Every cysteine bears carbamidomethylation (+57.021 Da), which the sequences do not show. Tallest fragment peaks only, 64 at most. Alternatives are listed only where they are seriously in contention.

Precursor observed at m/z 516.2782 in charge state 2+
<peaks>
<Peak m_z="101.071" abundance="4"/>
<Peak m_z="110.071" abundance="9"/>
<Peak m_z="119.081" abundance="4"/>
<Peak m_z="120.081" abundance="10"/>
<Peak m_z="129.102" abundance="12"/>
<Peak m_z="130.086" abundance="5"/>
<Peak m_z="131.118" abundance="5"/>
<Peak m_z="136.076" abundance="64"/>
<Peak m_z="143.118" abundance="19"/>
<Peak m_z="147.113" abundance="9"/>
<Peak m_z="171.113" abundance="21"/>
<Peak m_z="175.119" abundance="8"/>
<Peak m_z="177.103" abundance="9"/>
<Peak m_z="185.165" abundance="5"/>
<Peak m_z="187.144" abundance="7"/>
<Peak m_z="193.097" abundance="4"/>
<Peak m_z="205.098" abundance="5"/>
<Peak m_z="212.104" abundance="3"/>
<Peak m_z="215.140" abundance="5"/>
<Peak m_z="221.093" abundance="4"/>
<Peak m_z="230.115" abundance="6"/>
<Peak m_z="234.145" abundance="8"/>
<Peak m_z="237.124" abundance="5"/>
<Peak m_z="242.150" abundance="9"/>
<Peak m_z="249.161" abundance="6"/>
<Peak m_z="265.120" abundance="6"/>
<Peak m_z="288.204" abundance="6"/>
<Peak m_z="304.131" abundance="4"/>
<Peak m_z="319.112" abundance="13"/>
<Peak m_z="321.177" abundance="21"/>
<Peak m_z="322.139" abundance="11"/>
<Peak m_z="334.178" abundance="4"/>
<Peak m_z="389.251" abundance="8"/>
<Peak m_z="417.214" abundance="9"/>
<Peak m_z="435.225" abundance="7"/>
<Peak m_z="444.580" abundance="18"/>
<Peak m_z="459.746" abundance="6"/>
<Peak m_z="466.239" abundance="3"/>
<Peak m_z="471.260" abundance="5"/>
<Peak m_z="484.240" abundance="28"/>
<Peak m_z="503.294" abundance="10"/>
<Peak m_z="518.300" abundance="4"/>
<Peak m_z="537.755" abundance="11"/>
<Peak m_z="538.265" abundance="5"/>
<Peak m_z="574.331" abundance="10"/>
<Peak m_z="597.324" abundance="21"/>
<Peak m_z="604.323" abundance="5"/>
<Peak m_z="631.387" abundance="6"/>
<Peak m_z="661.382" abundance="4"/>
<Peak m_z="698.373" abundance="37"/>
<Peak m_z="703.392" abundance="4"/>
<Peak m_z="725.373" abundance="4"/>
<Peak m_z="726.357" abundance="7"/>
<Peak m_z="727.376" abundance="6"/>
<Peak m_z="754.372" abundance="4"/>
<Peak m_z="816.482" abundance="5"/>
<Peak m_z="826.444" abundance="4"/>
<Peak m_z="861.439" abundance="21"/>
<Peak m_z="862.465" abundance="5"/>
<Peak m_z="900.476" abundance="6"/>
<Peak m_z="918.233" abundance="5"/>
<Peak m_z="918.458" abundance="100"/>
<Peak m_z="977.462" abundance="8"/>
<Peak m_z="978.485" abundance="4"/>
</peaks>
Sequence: IGYTLYSSK
Confidence in the match: near certain, 99%
Molecular formula: C48H74N10O15; Error: +8.1 ppm; Order taken from the database: none
Fragment matches: 129.102 -> y1-H2O, 130.086 -> y1-NH3, 136.076 -> Y immonium, 143.118 -> a2, 147.113 -> y1, 171.113 -> b2, 187.144 -> internal TL-CO, 193.097 -> internal GY-CO, 215.140 -> internal TL, 221.093 -> internal GY, 234.145 -> y2, 237.124 -> internal YT-CO, 265.120 -> internal YT, 304.131 -> internal GYT-H2O, 321.177 -> y3, 322.139 -> internal GYT, 334.178 -> b3, 417.214 -> b4-H2O, 435.225 -> b4, 484.240 -> y4, 597.324 -> y5, 698.373 -> y6, 861.439 -> y7, 918.458 -> y8

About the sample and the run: Organism(s): Homo sapiens. Precursors were fragmented using HCD.